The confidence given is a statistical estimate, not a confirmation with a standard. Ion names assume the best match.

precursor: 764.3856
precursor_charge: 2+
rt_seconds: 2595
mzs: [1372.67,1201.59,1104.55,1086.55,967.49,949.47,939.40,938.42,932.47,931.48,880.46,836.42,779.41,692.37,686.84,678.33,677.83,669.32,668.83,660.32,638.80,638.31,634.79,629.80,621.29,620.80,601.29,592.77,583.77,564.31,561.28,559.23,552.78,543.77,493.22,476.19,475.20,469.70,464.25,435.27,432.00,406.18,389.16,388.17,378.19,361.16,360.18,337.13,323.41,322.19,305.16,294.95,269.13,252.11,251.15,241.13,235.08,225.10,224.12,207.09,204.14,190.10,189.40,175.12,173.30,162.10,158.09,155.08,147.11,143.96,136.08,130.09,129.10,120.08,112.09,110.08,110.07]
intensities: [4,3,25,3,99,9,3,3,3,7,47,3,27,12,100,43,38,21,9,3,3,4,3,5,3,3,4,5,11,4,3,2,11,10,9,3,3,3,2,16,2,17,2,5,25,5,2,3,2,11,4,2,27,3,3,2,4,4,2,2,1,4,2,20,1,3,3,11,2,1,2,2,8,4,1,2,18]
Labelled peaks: 110.07 [imm H] | 112.09 [imm R-NH3] | 120.08 [imm F] | 155.08 [int. PG] | 158.09 [y1-NH3] | 175.12 [y1] | 207.09 [int. HS-H2O] | 224.12 [int. NH-CO] | 225.10 [int. HS] | 252.11 [int. NH] | 269.13 [int. PGN] | 305.16 [y2-NH3] | 322.19 [y2] | 406.18 [int. PGNH] | 435.27 [y3] | 493.22 [int. PGNHS] | 543.77 [y9-H2O²⁺] | 552.78 [y9²⁺] | 561.28 [b5] | 564.31 [y4] | 601.29 [y10-NH3²⁺] | 629.80 [y11-NH3²⁺] | 638.31 [y11²⁺] | 677.83 [y12-H2O²⁺] | 678.33 [y12-NH3²⁺] | 686.84 [y12²⁺] | 692.37 [y5] | 779.41 [y6] | 880.46 [y7] | 949.47 [y8-H2O] | 967.49 [y8] | 1086.55 [y9-H2O] | 1104.55 [y9] | 1372.67 [y12]
Proposed peptide: [Acetyl]-LPGNHSTSQEIFR (99%)
Modified residues: acetylation on the N-terminus
Formula: C66H102N20O22
Monoisotopic mass: 1526.7478 Da
Error: +5.8 ppm
Explained intensity: 77%
Cleavages seen: 11 of 12
Source protein: Zinc finger protein 232 (ZNF232, Q9UNY5)
Location: 67-79
Protein's organism: Homo sapiens
Observed mass: 1526.757 Da

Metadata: The sample was obtained from Homo sapiens. Digestion of the proteins employed trypsin. The technique used to fragment the peptides was HCD.